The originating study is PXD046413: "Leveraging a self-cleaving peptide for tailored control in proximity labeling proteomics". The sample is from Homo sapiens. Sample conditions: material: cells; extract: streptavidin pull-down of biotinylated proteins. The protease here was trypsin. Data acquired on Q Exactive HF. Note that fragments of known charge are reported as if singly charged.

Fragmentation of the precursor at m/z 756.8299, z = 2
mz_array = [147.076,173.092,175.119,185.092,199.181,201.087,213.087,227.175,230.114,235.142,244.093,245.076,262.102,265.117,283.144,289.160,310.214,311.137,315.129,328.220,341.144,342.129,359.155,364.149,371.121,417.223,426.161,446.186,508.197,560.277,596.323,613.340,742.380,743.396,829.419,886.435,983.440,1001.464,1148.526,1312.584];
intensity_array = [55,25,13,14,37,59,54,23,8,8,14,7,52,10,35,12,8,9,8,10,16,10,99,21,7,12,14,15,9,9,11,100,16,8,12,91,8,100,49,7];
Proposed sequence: IITYNEAM[+15.9949]DSPDQ (prob. 99%)
Elemental formula: C63H97N15O26S
Theoretical neutral mass: 1511.6450 Da
Error: +0.2 ppm
Bond coverage: 6 of 12
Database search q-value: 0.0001
From protein: FMR1-interacting protein NUFIP2 (NUFIP2, Q7Z417)
Location: 683-695
Order taken from the database: Y4-D9
Peak annotations: 359.16 [y3] | 147.08 [y1] | 262.10 [y2] | 199.18 [a2] | 227.18 [b2] | 341.14 [y3-H2O] | 446.19 [y4] | 244.09 [y2-H2O] | 328.22 [b3] | 342.13 [y3-NH3] | 310.21 [b3-H2O] | 315.13 [int(NEA)] | 245.08 [y2-NH3]